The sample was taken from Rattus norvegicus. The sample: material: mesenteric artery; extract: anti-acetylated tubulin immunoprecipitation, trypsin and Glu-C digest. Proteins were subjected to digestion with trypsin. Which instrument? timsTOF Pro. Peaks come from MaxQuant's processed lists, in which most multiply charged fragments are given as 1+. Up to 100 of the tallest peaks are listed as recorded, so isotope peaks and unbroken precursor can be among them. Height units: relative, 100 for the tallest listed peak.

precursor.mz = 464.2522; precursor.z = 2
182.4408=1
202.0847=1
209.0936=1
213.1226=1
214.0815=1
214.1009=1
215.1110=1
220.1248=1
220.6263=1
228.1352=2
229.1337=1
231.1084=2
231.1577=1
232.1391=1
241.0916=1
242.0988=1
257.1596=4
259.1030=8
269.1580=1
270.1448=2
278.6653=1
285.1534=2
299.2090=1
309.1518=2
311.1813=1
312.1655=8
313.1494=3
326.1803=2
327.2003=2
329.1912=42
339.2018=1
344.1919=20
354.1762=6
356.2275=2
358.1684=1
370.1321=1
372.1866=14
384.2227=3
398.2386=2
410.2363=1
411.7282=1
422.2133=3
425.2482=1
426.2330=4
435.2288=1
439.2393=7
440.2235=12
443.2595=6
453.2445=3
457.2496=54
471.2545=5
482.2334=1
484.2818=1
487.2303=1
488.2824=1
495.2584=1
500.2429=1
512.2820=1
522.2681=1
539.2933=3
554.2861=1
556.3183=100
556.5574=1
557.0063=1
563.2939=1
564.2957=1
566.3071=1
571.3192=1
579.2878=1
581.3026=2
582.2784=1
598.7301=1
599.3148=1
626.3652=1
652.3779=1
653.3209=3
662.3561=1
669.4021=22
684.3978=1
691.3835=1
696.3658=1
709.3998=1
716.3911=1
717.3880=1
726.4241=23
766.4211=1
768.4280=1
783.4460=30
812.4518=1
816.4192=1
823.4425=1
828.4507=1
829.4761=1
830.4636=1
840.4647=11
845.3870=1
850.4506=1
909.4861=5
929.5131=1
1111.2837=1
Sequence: SGGGLVQPGR
How sure: very high
Modified residues: none
Calculated mass: 926.4934 Da
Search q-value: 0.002
Measured neutral mass: 926.490 Da
Residues whose order the peaks leave open: G9-R10
Fragment matches:
- 202.0847: b3
- 215.1110: y2-NH3
- 228.1352: internal VQ
- 231.1084: a4
- 232.1391: y2
- 241.0916: b4-H2O
- 259.1030: b4
- 278.6653: y5++
- 285.1534: internal GGGL
- 311.1813: y3-H2O
- 312.1655: y3-NH3
- 327.2003: internal GGLV
- 329.1912: y3
- 344.1919: a5
- 354.1762: b5-H2O
- 372.1866: b5
- 398.2386: internal GLVQ
- 439.2393: y4-H2O
- 440.2235: y4-NH3
- 443.2595: a6
- 453.2445: b6-H2O
- 457.2496: y4
- 471.2545: b6
- 539.2933: y5-NH3
- 556.3183: y5
- 571.3192: a7
- 581.3026: b7-H2O
- 599.3148: b7
- 652.3779: y6-NH3
- 669.4021: y6
- 696.3658: b8
- 709.3998: y7-NH3
- 726.4241: y7
- 766.4211: y8-NH3
- 783.4460: y8
- 823.4425: y9-NH3
- 840.4647: y9